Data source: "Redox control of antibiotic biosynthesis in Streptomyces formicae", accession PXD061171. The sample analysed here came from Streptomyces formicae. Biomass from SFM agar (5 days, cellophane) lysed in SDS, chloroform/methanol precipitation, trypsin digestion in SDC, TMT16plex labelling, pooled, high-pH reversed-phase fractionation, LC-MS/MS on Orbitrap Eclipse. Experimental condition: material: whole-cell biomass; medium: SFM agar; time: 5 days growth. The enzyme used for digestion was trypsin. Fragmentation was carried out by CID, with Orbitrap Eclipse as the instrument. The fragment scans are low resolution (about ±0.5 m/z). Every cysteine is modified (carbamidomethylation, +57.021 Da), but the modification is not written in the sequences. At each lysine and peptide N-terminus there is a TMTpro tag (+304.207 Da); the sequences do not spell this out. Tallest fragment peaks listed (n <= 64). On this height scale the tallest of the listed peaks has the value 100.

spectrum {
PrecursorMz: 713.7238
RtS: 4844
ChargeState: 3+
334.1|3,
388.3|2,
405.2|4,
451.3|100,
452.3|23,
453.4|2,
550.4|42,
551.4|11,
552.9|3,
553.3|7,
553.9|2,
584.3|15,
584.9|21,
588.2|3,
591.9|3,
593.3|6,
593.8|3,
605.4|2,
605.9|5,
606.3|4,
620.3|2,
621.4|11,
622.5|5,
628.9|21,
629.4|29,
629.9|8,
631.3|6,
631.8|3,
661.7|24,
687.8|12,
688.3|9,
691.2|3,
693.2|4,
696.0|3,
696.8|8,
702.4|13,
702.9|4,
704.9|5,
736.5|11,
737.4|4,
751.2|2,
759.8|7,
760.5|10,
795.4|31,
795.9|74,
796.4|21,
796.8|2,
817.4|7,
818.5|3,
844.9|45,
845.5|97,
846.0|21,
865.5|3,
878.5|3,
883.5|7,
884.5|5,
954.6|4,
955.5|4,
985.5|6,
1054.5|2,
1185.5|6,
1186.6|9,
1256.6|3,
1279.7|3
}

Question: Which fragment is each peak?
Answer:
m/z 451.3: y1 +K
m/z 550.4: y2 +V
m/z 621.4: y3 +A
m/z 736.5: y4 +D
m/z 883.5: y5 +F
m/z 954.6: y6 +A
m/z 661.7: y10 2+
m/z 702.4: b5
m/z 817.4: b6 +D
m/z 985.5: b8 +PA
m/z 1185.5: b10 +SI
m/z 593.3: b10 2+
m/z 1256.6: b11 +A
m/z 628.9: b11 2+
m/z 759.8: b13 2+ +FD
m/z 795.9: b14 2+ +A
m/z 844.9: b15 2+ +V
m/z 865.5: y5-H2O
m/z 584.3: b10-H2O 2+
m/z 452.3: y1 isotope
m/z 551.4: y2 isotope
m/z 622.5: y3 isotope
m/z 737.4: y4 isotope
m/z 818.5: b6 isotope
m/z 884.5: y5 isotope

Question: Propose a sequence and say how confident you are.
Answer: GPEGGDPASIAFDAVK (0.99)

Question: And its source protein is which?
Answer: Signal recognition particle receptor FtsY (ftsY, A0A291QGP8), residues 290 to 305.

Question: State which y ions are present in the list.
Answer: y1, y2, y3, y4, y5, y6 and y10.